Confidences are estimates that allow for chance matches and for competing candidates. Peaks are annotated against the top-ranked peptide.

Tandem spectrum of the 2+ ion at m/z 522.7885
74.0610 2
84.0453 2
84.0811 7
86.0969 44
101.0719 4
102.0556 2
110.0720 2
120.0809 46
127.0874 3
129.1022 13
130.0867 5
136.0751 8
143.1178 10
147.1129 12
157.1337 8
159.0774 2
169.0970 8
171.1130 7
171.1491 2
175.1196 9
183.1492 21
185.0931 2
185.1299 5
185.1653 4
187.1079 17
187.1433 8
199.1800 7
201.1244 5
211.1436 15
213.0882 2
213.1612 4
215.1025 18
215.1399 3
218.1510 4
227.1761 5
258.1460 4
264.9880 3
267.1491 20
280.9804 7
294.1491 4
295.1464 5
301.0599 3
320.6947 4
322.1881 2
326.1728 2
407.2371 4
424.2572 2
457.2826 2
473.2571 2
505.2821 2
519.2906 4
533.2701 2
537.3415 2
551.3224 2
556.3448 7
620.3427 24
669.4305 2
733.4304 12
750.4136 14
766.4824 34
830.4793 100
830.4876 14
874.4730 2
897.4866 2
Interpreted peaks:
y1 +K: 147.1129
y2 +M(+15.99): 294.1491
y5 +VNL: 620.3427
y6 +L: 733.4304
y7 +P: 830.4793
y8(2+) +D: 473.2571
b2 +VD: 215.1025
y1-H2O: 129.1022
y1-NH3: 130.0867
y5-CH4SO: 556.3448
y6-CH4SO: 669.4305
y7-CH4SO: 766.4824
a2: 187.1079
int. PL-CO: 183.1492
int. DP-CO: 185.0931
int. LV-CO: 185.1653
int. PL: 211.1436
int. DP: 213.0882
int. LV: 213.1612
int. DPL: 326.1728
int. PLVN: 424.2572
int. PLVNL: 537.3415
imm. K-NH3: 84.0811
imm. L/I: 86.0969
Best candidate: VDPLVNLM(+15.99)K - 90%
Chemical formula: C46H81N11O14S; Bond coverage: 6 of 8; Residues the ladder does not order: V5-L7

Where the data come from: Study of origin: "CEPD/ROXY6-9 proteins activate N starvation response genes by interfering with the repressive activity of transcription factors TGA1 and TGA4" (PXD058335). Source organism: Arabidopsis thaliana. Recorded for this sample: strain: Col-0; material: root; treatment: biotin 150 µM, 1 h; extract: streptavidin pull-down of biotinylated proteins. Protease: trypsin. Note that the instrument was Q Exactive HF. The software merged each recognised isotope cluster into one peak at charge 1.